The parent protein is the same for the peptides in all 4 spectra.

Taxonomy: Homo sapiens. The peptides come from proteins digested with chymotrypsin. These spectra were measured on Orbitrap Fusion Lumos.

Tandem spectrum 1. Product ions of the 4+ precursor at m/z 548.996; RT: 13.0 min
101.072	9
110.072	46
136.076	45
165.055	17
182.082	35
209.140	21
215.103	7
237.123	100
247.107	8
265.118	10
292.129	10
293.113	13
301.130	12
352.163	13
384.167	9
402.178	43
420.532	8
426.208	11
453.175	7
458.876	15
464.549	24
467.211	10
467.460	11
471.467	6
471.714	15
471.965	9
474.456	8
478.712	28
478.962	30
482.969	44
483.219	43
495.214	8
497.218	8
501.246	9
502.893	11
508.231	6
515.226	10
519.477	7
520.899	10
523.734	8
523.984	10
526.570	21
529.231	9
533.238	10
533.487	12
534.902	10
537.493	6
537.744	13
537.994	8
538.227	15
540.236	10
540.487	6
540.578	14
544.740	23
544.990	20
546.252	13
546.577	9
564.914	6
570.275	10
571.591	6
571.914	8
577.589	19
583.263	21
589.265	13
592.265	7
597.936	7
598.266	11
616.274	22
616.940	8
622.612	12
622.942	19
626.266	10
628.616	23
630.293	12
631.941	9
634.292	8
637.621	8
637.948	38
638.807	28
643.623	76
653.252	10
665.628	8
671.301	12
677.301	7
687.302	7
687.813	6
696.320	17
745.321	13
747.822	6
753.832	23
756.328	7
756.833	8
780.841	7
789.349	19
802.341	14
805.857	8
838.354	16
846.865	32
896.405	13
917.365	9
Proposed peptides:
#1 TYHVDAN(deam)DHDQSRKSQQY | very high
Assigned peaks:
y1 +Y: 182.08
y9(2+): 570.28
y10(2+) +H: 638.81
y10(3+): 426.21
y11(2+) +D: 696.32
y11(3+): 464.55
y12(2+) +N(deam): 753.83
y12(3+): 502.89
y13(2+) +A: 789.35
y13(3+): 526.57
y14(2+) +D: 846.87
y14(3+): 564.91
y15(2+) +V: 896.41
y15(3+): 597.94
y16(3+) +H: 643.62
y16(4+): 482.97
y17(4+) +Y: 523.73
b2 +TY: 265.12
b3 +H: 402.18
b4 +V: 501.25
b5 +D: 616.27
b7 +AN(deam): 802.34
b8 +D: 917.37
b16(3+): 628.62
b17(3+) +Q: 671.30
y2-18: 292.13
y2-17: 293.11
y10-17(2+): 630.29
y11-17(2+): 687.81
y12-17(2+): 745.32
y13-17(2+): 780.84
y14-17(2+): 838.35
b2-18: 247.11
b3-18: 384.17
b5-18: 598.27
a2: 237.12
p-17(4+): 544.74
VD internal: 215.10
YH internal: 301.13
HVD internal: 352.16
YHVD internal: 515.23
imm(Q): 101.07
imm(H): 110.07
imm(Y): 136.08
y16(4+)+i: 483.22
y17(4+)+i: 523.98
p-17(4+)+i: 544.99

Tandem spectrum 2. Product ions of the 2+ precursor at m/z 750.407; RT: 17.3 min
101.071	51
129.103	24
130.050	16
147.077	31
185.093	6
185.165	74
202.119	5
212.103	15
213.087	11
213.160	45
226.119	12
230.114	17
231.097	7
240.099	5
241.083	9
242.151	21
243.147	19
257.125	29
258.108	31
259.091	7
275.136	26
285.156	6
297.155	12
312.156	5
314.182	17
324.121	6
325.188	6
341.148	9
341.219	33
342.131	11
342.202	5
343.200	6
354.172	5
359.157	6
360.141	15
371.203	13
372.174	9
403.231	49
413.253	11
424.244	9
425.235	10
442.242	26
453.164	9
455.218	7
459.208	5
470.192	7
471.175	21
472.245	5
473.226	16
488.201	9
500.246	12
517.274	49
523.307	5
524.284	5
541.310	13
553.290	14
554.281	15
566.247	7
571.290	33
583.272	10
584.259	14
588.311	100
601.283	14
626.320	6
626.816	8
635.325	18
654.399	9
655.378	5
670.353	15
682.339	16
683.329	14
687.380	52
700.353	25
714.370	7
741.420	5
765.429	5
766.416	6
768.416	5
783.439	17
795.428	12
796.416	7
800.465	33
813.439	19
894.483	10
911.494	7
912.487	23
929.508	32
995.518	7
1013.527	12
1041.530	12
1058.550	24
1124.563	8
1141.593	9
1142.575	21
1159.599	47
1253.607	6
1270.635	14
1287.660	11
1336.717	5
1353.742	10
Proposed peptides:
#1 VLQTEELVANKQQ | very high
Assigned peaks:
y1 +Q: 147.08
y2 +Q: 275.14
y3 +K: 403.23
y4 +N: 517.27
y5 +A: 588.31
y6 +V: 687.38
y7 +L: 800.47
y8 +E: 929.51
y9 +E: 1058.55
y10 +T: 1159.60
y11 +Q: 1287.66
b2 +VL: 213.16
b3 +Q: 341.22
b6 +TEE: 700.35
b7 +L: 813.44
b12: 1353.74
y1-17: 130.05
y2-18: 257.13
y2-17: 258.11
y4-17: 500.25
y5-17: 571.29
y6-17: 670.35
y7-17: 783.44
y8-18: 911.49
y9-17: 1041.53
y10-18: 1141.59
y10-17: 1142.58
y11-17: 1270.64
y11-18(2+): 635.33
b5-17: 554.28
b6-18: 682.34
b6-17: 683.33
b7-18: 795.43
b7-17: 796.42
b12-17: 1336.72
a2: 185.17
QT-28 internal: 202.12
QT-18 internal: 212.10
TE-18 internal: 213.09
QT internal: 230.11
TE internal: 231.10
LQ internal: 242.15
NK internal: 243.15
VAN internal: 285.16
ANK internal: 314.18
LQT-18 internal: 325.19
QTE-18 internal: 341.15
TEE-18 internal: 342.13
ELV internal: 342.20
LQT internal: 343.20
QTE internal: 359.16
TEE internal: 360.14
NKQ internal: 371.20
EEL internal: 372.17
VANK internal: 413.25
ANKQ internal: 442.24
LQTE internal: 472.25
TEEL internal: 473.23
QTEE internal: 488.20
imm(Q): 101.07

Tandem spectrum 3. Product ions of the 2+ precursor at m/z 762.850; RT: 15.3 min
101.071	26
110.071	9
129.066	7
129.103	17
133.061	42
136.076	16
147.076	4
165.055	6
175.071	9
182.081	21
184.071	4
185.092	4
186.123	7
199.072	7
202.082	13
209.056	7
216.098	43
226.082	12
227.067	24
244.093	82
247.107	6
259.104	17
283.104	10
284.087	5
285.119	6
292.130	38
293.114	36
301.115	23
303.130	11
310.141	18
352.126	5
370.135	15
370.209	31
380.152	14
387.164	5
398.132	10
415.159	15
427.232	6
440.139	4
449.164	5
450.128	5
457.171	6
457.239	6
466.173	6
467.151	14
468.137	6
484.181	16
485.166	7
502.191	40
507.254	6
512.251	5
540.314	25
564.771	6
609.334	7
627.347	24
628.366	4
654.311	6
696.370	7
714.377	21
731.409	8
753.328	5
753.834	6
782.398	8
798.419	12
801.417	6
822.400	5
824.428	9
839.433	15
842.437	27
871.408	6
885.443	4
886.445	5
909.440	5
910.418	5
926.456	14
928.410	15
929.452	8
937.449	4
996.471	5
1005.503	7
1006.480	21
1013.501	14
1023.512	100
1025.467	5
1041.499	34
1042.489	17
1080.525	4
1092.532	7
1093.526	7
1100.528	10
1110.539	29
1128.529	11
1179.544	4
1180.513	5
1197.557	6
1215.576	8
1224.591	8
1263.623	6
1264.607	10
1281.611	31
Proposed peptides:
#1 DQGNSPSGKGISSQY | very high
Assigned peaks:
y1 +Y: 182.08
y2 +Q: 310.14
y6: 654.31
y7 +K: 782.40
y8 +G: 839.43
y9 +S: 926.46
y10 +P: 1023.51
y11 +S: 1110.54
y12 +N: 1224.59
y13 +G: 1281.61
b2 +DQ: 244.09
b3 +G: 301.12
b4 +N: 415.16
b5 +S: 502.19
b10: 928.41
b11 +I: 1041.50
b12 +S: 1128.53
b12(2+): 564.77
b13 +S: 1215.58
y2-18: 292.13
y2-17: 293.11
y8-17: 822.40
y9-17: 909.44
y10-18: 1005.50
y10-17: 1006.48
y11-18: 1092.53
y11-17: 1093.53
b2-18: 226.08
b2-17: 227.07
b3-18: 283.10
b3-17: 284.09
b4-17: 398.13
b5-18: 484.18
b5-17: 485.17
b13-18: 1197.56
a2: 216.10
a4: 387.16
a11: 1013.50
SS-28 internal: 147.08
SS internal: 175.07
NS-18 internal: 184.07
SP internal: 185.09
GK internal: 186.12
NS internal: 202.08
GNS internal: 259.10
SSQ-18 internal: 285.12
SSQ internal: 303.13
PSGK internal: 370.21
PSGKG internal: 427.23
PSGKGI internal: 540.31
imm(Q): 101.07
imm(Y): 136.08

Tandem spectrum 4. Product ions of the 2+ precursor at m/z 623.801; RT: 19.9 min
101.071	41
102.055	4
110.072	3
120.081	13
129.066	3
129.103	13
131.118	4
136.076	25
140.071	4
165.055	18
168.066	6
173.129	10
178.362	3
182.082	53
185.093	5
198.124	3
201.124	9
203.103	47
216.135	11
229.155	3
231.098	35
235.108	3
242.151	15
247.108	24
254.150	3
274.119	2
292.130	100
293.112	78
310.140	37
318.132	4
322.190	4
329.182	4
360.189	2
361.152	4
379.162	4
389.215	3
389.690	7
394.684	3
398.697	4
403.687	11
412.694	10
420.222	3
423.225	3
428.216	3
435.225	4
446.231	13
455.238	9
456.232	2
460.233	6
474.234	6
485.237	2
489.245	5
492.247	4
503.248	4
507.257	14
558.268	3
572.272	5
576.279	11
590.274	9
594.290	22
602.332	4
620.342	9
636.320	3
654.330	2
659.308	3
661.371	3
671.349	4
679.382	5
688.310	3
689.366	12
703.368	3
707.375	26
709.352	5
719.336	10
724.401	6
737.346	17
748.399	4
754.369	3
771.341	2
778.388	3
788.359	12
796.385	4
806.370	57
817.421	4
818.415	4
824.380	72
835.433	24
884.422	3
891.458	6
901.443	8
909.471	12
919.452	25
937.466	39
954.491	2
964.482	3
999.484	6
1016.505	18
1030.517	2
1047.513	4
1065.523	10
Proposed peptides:
#1 TESKGSFSIQY | very high
Assigned peaks:
y1 +Y: 182.08
y2 +Q: 310.14
y3 +I: 423.23
y9: 1016.51
b2 +TE: 231.10
b3 +S: 318.13
b5 +KG: 503.25
b6 +S: 590.27
b7 +F: 737.35
b8 +S: 824.38
b8(2+): 412.69
b9 +I: 937.47
b10 +Q: 1065.52
y2-18: 292.13
y2-17: 293.11
y4-18: 492.25
y8-18(2+): 456.23
y9-17: 999.48
b4-18: 428.22
b5-18: 485.24
b6-18: 572.27
b7-18: 719.34
b8-18: 806.37
b8-18(2+): 403.69
b9-18: 919.45
b9-18(2+): 460.23
b10-18: 1047.51
a2: 203.10
a7: 709.35
a8: 796.39
a9: 909.47
SI-28 internal: 173.13
SK-18 internal: 198.12
SI internal: 201.12
SK internal: 216.14
SF internal: 235.11
IQ internal: 242.15
SIQ internal: 329.18
SKGS internal: 360.19
GSFS internal: 379.16
KGSF internal: 420.22
SFSI internal: 435.23
imm(Q): 101.07
imm(E): 102.06
imm(F): 120.08
imm(Y): 136.08

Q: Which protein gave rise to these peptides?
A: Semenogelin-1 (SEMG1, P04279).

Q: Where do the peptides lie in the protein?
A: TESKGSFSIQY (57-67), TYHVDANDHDQSRKSQQY (68-85), DQGNSPSGKGISSQY (145-159), VLQTEELVANKQQ (195-207).

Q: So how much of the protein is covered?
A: Together they cover 57 out of 462 residues (12%).